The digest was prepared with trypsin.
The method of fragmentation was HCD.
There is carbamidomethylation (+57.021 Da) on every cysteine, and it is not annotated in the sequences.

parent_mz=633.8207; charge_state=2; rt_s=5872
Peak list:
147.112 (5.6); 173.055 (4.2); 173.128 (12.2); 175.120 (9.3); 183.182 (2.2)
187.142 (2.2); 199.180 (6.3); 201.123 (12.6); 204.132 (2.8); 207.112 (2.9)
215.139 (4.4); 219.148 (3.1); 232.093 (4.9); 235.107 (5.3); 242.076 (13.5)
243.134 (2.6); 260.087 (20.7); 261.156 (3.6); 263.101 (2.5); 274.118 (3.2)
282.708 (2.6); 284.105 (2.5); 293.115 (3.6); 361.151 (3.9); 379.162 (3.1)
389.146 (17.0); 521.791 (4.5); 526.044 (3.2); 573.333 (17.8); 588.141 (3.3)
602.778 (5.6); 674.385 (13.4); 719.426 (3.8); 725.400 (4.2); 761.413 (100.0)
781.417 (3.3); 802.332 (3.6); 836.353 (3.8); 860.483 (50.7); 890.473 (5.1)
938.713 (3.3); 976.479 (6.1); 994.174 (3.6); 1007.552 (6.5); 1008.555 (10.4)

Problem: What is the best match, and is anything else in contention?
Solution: DGSFVSTGELVR - confident, 99%

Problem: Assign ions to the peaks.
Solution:
ion	m/z
b2	173.055
y1	175.120
SF-CO internal	207.112
EL-CO internal	215.139
a3	232.093
SF internal	235.107
b3-H2O	242.076
EL internal	243.134
b3	260.087
b4-H2O	389.146
y5	573.333
y6	674.385
y7	761.413
y8	860.483
y9	1007.552

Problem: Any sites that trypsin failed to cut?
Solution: Count: 0.

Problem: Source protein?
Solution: Uncharacterized protein (Bd3248, Q6MIB7, Bdellovibrio bacteriovorus), residues 88 to 99.

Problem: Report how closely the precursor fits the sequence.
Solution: Error in ppm: +1.3 (calculated m/z 633.8199).